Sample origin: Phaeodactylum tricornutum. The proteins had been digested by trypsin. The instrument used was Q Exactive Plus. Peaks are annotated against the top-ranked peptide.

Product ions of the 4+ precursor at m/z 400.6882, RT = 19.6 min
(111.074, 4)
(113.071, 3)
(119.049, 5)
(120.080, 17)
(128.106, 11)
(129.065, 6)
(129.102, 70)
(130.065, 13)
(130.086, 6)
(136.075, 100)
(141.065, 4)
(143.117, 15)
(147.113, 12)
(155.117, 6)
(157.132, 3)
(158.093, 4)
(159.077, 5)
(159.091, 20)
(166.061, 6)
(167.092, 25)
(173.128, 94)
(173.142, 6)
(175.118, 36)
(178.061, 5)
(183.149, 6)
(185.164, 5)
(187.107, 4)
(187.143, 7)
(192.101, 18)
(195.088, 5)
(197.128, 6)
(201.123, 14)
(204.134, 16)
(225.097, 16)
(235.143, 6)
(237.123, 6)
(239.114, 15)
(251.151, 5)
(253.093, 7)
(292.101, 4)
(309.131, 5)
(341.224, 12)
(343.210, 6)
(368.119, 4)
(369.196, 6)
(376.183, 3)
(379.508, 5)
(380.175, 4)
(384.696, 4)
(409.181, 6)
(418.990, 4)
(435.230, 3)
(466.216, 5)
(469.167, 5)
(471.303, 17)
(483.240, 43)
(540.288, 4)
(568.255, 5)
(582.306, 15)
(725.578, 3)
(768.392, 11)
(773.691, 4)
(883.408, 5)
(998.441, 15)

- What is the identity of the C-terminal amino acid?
  The residue is arginine (R).

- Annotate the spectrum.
  y1 +R = 175.118, y2 +H(+57.02) = 369.196, y3 +N = 483.240, y4 +V = 582.306, y5 +W = 768.392, y5(2+) = 384.696, y6 +D = 883.408, y7 +D = 998.441, y8(2+) +H = 568.255, b2 +TV = 201.123, y1-17 = 158.093, y3-17 = 466.216, y5-17(2+) = 376.183, a2 = 173.128, internal-HD-28 = 225.097, internal-TH = 239.114, internal-HD = 253.093, internal-NH(+57.02) = 309.131, internal-HDD = 368.119, internal-THDD = 469.167, imm. Y = 136.075, imm. W = 159.091

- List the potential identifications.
    TVYTHDDWVNH(+57.02)R (prob. 0.90)